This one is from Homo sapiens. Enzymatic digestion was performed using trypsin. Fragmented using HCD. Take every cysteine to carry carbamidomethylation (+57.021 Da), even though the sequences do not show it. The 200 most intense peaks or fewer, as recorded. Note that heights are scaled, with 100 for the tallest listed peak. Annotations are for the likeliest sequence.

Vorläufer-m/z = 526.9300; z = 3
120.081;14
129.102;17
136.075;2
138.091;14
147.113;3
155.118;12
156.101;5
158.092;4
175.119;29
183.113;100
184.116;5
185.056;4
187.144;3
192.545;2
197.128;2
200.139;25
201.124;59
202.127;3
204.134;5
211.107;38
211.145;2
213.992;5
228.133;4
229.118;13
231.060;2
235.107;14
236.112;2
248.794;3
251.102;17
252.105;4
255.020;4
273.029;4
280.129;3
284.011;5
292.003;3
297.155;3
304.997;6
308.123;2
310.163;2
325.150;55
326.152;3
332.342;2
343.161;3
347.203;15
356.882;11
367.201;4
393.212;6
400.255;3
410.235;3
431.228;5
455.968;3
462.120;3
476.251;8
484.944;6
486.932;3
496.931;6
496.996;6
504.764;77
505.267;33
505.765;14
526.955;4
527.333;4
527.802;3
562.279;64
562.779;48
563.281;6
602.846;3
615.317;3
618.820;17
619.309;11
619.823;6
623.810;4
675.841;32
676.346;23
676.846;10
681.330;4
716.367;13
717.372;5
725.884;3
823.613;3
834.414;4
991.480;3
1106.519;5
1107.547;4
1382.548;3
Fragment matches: 175.119 -> y1, 347.203 -> y3, 476.251 -> y4, 367.201 -> y6^2, 431.228 -> y7^2, 504.764 -> y8^2, 562.279 -> y9^2, 618.820 -> y10^2, 675.841 -> y11^2, 229.118 -> b2, 343.161 -> b3, 158.092 -> y1-NH3, 615.317 -> y5-NH3, 716.367 -> y6-NH3, 1106.519 -> y9-NH3, 211.107 -> b2-H2O, 325.150 -> b3-H2O, 201.124 -> a2, 200.139 -> internal-NI-CO, 228.133 -> internal-NI, 120.081 -> imm F, 202.127 -> a2 M+1, 326.152 -> b3-H2O M+1, 505.267 -> y8^2 M+1, 505.765 -> y8^2 M+2, 562.779 -> y9^2 M+1, 563.281 -> y9^2 M+2, 676.346 -> y11^2 M+1, 676.846 -> y11^2 M+2, 717.372 -> y6-NH3 M+1
Best hit: EVNIDFQTREATR - near certain, 99%
Modified residues: none
Chemical formula: C66H107N21O24
Bond coverage: 9 of 12
Protein: Regulator of G-protein signaling 8 (RGS8, P57771)
Protein's organism: Homo sapiens
Measured neutral mass: 1577.768 Da